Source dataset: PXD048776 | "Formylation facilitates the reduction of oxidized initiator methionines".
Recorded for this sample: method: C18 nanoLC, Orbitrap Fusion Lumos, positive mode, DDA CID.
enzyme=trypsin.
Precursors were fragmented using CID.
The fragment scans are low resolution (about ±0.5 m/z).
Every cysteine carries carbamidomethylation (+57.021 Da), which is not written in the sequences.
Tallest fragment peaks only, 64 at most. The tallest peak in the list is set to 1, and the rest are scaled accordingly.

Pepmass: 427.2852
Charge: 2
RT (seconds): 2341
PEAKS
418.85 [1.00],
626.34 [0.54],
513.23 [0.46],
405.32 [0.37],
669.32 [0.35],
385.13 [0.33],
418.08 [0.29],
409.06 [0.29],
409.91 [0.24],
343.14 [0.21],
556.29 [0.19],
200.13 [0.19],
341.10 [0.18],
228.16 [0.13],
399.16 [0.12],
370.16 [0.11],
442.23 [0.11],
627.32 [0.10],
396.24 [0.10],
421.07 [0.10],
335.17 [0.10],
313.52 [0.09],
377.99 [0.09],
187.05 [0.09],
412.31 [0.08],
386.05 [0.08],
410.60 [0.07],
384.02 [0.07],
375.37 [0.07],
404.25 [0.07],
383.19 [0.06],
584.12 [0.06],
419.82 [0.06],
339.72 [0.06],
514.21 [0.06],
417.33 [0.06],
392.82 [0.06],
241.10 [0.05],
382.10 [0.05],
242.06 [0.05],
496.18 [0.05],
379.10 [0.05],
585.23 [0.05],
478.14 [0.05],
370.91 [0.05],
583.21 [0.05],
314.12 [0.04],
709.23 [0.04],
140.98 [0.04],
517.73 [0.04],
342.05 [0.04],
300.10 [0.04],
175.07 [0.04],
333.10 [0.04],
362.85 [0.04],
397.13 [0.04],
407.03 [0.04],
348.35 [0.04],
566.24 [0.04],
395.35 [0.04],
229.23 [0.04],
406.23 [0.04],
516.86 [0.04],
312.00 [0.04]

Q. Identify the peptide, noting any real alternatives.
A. NLLKPLR
P(correct): 0.99

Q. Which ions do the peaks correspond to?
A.
y1+	175.07
a2+	200.13
b2+	228.16
y5++	313.52
b3+	341.10
y6++	370.16
y3+	385.13
y3+ 13C	386.05
parent-H2O++	418.08
y4+	513.23
y4+ 13C	514.21
b5+	566.24
y5+	626.34
y5+ 13C	627.32

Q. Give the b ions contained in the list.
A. b2, b3 and b5.